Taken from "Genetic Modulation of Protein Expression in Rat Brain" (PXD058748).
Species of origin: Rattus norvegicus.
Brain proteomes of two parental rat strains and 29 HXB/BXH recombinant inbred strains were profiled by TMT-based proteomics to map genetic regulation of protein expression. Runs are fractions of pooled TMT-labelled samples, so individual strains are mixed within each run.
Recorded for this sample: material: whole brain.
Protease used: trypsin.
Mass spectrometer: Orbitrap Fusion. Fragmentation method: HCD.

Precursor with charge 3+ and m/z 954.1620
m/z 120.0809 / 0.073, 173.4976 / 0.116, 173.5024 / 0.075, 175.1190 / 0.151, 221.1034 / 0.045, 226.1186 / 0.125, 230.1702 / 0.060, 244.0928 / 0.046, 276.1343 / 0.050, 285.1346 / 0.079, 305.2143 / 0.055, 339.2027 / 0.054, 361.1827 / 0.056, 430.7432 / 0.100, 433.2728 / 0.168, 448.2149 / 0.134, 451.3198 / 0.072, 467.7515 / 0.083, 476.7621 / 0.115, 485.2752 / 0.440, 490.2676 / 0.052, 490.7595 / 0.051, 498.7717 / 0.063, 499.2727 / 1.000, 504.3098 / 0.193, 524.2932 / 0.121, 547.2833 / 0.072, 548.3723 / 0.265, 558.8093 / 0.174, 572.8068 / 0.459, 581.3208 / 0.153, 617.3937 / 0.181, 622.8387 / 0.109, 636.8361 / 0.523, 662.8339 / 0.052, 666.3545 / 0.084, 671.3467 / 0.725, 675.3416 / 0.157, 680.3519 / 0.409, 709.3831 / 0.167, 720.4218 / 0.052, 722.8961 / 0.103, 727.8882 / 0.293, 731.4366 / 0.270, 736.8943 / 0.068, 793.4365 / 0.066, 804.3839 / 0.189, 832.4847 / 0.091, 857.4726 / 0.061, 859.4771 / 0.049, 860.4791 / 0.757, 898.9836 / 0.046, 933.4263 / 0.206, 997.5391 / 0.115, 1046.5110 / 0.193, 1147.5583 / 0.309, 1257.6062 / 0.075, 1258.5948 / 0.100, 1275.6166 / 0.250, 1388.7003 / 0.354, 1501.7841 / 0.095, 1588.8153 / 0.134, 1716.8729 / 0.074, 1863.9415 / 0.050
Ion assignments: 175.1190 y1 +R | 361.1827 y3 +GE | 448.2149 y4 +S | 547.2833 y5 +V | 675.3416 y6 +Q | 804.3839 y7 +E | 933.4263 y8 +E | 1046.5110 y9 +L | 1147.5583 y10 +T | 1275.6166 y11 +Q | 1388.7003 y12 +L | 1501.7841 y13 +I | 1588.8153 y14 +S | 1716.8729 y15 +Q | 1863.9415 y16 +F | 433.2728 b1 +(+304.21)-Q | 504.3098 b2 +A | 617.3937 b3 +L | 731.4366 b4 +N | 860.4791 b5 +E | 997.5391 b6 +H | 499.2727 b6^2+ | 572.8068 b7^2+ +F | 636.8361 b8^2+ +Q | 680.3519 b9^2+ +S | 736.8943 b10^2+ +I | 793.4365 b11^2+ +L | 857.4726 b12^2+ +Q | 1257.6062 y11-18 | 1258.5948 y11-17 | 490.2676 b6-18^2+ | 490.7595 b6-17^2+ | 671.3467 b9-18^2+ | 727.8882 b10-18^2+ | 898.9836 b13-18^2+ | 832.4847 a5 | 244.0928 internal-NE | 276.1343 internal-FQ | 285.1346 internal-HF | 120.0809 immonium F | 305.2143 tag ion
Possible identities:
* (+304.21)-QALNEHFQSILQTLEEQVSGER (confidence 99%)
Modifications: a TMTpro tag on the N-terminus
Calculated mass: 2859.4687 Da
Precursor mass error: -1.6 ppm
Cleavages seen: 20 of 21
Taxon: Rattus norvegicus